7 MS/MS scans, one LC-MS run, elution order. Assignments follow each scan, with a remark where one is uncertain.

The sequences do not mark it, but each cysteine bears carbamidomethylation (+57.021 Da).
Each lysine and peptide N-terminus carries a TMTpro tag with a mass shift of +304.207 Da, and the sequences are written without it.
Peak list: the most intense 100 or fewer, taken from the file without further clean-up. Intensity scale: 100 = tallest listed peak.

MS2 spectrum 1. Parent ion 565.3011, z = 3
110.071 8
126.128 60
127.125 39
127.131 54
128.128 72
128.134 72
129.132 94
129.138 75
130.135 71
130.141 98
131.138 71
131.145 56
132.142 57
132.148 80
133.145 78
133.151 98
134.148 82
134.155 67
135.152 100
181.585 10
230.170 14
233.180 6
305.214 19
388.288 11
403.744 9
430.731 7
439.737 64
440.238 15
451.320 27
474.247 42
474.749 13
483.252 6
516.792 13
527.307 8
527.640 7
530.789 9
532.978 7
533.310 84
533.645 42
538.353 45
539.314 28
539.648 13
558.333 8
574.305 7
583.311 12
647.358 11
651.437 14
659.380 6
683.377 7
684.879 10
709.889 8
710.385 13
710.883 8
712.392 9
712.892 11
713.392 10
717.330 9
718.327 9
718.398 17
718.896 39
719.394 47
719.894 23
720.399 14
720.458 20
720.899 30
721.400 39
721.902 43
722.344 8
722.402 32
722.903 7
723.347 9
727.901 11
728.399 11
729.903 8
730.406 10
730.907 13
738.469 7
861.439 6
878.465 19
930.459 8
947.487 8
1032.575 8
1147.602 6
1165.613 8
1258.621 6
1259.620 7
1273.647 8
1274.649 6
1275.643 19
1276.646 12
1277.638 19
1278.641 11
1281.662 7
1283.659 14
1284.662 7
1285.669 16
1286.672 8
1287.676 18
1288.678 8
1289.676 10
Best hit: no reliable match

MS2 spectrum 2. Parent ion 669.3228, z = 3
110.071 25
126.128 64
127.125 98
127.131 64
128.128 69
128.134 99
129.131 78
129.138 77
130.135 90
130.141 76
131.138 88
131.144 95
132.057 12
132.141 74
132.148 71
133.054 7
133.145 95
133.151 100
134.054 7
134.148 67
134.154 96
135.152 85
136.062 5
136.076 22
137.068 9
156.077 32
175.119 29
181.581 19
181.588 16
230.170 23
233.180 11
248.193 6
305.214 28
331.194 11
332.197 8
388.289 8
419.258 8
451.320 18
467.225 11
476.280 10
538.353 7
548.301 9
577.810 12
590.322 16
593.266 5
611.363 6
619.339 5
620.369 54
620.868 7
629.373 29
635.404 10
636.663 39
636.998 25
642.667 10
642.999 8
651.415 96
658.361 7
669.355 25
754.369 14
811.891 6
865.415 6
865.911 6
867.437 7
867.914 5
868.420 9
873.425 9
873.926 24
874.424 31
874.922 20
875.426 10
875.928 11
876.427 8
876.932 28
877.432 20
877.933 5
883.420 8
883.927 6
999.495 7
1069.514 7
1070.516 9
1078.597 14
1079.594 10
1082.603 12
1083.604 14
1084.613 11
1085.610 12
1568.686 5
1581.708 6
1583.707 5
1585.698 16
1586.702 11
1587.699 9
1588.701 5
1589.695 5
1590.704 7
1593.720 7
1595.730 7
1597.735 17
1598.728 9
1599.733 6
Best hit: NGYDEKGS[Phospho]YER (fairly confident)
Modifications: phosphorylation on S8; Precursor error: +1.3 ppm; Bond coverage: 7 of 10
Ion assignments: 133.151 = tag reporter | 128.134 = tag reporter | 127.125 = tag reporter | 134.154 = tag reporter | 133.145 = tag reporter | 131.144 = tag reporter | 130.135 = tag reporter | 131.138 = tag reporter | 135.152 = tag reporter | 129.131 = tag reporter | 129.138 = tag reporter | 130.141 = tag reporter | 132.141 = tag reporter | 132.148 = tag reporter | 128.128 = tag reporter | 134.148 = tag reporter | 126.128 = tag reporter | 127.131 = tag reporter | 636.663 = precursor-H3PO4+++ | 175.119 = y1+ | 305.214 = intact tag | 636.998 = precursor-H3PO4+++ M+1 | 136.076 = immonium Y | 754.369 = b4+ | 577.810 = y7-H3PO4++ | 467.225 = y3+ | 476.280 = b2+ | 883.420 = b5+ | 419.258 = b1+ | 658.361 = b6++ | 867.437 = b10-H3PO4++ | 593.266 = y5-H3PO4+

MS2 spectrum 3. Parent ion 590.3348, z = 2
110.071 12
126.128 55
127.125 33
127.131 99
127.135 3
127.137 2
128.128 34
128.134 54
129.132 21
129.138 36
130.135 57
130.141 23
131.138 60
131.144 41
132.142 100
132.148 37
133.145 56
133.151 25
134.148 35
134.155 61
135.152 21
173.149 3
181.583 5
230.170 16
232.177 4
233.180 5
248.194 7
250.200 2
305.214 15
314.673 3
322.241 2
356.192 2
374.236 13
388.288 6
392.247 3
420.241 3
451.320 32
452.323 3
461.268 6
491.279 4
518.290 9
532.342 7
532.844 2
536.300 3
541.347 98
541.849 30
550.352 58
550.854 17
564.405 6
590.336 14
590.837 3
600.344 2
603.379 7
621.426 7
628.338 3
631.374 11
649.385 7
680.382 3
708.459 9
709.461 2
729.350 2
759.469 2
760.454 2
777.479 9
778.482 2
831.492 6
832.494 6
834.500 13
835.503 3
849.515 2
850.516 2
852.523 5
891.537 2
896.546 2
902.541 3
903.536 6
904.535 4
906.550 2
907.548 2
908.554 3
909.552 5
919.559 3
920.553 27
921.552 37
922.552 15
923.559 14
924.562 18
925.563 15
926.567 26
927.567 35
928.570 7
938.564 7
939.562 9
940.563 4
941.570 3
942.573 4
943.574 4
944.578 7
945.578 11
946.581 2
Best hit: no peptide assigned

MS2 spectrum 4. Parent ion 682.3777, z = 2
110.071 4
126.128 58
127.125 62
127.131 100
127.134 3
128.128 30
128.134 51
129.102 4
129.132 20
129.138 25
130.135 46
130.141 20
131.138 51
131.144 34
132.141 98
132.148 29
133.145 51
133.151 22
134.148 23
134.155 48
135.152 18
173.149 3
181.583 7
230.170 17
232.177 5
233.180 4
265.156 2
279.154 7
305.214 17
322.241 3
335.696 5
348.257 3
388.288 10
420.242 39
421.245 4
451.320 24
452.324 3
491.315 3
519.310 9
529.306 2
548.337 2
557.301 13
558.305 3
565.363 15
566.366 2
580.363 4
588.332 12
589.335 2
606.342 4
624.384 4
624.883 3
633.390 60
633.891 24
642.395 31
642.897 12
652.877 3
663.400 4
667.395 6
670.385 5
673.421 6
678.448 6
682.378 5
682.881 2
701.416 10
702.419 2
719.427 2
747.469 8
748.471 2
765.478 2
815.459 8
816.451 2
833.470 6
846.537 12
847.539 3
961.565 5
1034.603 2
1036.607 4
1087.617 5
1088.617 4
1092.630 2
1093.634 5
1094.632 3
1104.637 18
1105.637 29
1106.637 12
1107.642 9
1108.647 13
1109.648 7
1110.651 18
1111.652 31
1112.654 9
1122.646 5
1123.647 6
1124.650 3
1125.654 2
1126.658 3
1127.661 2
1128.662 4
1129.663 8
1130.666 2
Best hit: unidentified

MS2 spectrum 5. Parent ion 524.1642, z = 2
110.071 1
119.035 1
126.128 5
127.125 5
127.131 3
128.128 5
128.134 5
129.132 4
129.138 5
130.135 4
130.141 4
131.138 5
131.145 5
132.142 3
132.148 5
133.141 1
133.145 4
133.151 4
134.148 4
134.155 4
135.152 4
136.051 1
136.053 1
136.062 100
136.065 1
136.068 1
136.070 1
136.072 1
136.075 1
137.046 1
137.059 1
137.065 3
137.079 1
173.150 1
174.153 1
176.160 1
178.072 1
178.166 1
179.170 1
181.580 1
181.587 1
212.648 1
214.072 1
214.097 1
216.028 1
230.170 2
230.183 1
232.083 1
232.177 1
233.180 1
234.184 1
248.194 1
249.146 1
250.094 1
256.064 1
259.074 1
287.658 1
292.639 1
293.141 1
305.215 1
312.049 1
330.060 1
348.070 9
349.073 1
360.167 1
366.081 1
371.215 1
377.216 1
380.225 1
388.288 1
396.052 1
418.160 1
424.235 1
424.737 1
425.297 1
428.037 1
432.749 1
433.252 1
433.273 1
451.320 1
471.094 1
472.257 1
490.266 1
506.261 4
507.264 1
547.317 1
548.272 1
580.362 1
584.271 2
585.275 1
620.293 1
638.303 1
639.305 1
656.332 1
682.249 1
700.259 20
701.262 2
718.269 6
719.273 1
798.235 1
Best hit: unidentified

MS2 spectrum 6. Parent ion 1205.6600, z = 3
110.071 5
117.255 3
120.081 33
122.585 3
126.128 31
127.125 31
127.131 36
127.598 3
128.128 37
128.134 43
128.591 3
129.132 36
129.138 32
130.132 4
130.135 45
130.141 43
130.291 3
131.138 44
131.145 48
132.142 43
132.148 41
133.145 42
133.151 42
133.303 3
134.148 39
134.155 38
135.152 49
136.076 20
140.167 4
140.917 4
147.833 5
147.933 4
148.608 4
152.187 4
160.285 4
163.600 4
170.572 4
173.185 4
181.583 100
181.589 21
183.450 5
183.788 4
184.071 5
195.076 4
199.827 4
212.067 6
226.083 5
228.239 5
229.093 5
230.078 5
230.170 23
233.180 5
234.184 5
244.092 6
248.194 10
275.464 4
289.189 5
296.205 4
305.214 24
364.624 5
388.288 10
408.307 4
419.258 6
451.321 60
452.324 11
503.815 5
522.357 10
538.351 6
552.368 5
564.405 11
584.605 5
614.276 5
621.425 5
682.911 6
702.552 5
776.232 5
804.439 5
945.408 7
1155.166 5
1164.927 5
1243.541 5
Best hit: no peptide assigned

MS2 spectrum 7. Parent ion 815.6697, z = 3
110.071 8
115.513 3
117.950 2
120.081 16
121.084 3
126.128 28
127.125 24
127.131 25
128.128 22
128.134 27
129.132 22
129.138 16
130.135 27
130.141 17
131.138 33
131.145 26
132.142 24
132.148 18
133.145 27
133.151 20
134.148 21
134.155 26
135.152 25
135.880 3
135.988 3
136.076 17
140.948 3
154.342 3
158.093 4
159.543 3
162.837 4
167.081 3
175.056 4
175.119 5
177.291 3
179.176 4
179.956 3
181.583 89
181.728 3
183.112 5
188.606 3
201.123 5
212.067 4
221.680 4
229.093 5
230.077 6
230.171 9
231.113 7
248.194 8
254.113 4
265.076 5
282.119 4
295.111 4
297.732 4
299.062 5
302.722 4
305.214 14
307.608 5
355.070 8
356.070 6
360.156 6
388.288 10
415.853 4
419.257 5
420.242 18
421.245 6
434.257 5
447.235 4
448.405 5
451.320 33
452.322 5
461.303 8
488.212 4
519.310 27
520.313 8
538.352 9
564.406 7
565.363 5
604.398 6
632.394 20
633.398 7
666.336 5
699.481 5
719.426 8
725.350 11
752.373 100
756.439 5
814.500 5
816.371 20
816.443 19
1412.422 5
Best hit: unknown

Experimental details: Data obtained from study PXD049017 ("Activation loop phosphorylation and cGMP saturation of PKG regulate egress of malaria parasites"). Sampled organism(s): Plasmodium falciparum 3D7. Sample conditions: strain: 3D7; material: schizonts; treatment: compound 2 for 2 h then washout for 15 min; extract: phosphopeptides (SMOAC TiO2 and Fe-NTA), high pH reversed-phase fraction; tmt mix: PKG-GFP control, pkg T695A and pkg T695E lines (rapamycin treated), 3 biological x 2 technical replicates; fraction: 4. Proteins were subjected to digestion with trypsin. MS instrument: Orbitrap Eclipse | fragmentation: HCD.